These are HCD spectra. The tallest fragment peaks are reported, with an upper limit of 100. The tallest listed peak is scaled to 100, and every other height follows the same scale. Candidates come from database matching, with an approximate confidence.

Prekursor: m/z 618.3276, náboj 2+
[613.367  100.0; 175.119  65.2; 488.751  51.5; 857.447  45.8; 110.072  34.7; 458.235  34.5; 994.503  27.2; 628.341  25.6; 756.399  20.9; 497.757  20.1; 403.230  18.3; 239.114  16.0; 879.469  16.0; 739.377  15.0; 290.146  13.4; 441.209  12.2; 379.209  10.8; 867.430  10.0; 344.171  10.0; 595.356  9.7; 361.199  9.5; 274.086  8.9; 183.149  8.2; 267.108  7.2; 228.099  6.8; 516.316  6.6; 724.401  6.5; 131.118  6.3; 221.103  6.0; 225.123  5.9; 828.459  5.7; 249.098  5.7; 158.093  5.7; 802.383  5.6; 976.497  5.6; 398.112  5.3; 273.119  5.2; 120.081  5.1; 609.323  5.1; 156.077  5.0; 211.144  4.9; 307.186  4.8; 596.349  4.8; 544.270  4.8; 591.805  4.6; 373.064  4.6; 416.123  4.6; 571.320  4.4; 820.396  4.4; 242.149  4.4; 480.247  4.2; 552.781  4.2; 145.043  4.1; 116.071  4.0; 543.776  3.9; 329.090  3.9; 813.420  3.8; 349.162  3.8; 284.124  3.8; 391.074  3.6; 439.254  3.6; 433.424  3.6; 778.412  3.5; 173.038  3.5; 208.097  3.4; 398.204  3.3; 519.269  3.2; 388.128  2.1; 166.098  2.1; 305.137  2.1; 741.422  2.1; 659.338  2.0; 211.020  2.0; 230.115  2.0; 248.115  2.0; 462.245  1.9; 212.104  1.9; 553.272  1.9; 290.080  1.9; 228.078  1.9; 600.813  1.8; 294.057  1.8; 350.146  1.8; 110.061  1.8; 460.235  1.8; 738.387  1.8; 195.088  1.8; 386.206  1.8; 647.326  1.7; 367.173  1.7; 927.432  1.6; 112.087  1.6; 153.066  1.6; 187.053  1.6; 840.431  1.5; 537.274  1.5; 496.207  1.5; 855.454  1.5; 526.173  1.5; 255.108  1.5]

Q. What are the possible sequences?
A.
- LQHTQGLPADR (0.99)

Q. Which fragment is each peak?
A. 110.072 -> imm(H) | 112.087 -> imm(R-NH3) | 158.093 -> y1-NH3+ | 175.119 -> y1+ | 183.149 -> LP-CO internal | 211.144 -> LP internal | 212.104 -> TQ-H2O internal | 221.103 -> HT-H2O internal | 225.123 -> b2-NH3+ | 230.115 -> TQ internal | 239.114 -> HT internal | 242.149 -> b2+ | 273.119 -> y2-NH3+ | 284.124 -> PAD internal | 290.146 -> y2+ | 349.162 -> QHT-H2O internal | 361.199 -> b3-H2O+ | 367.173 -> QHT internal | 379.209 -> b3+ | 441.209 -> y4-NH3+ | 458.235 -> y4+ | 462.245 -> b4-H2O+ | 488.751 -> y9-H2O++ | 497.757 -> y9++ | 552.781 -> y10-H2O++ | 553.272 -> y10-NH3++ | 571.320 -> y5+ | 609.323 -> prec-H2O++ | 628.341 -> y6+ | 647.326 -> b6-H2O+ | 738.387 -> y7-H2O+ | 739.377 -> y7-NH3+ | 756.399 -> y7+ | 778.412 -> b7+ | 857.447 -> y8+ | 976.497 -> y9-H2O+ | 994.503 -> y9+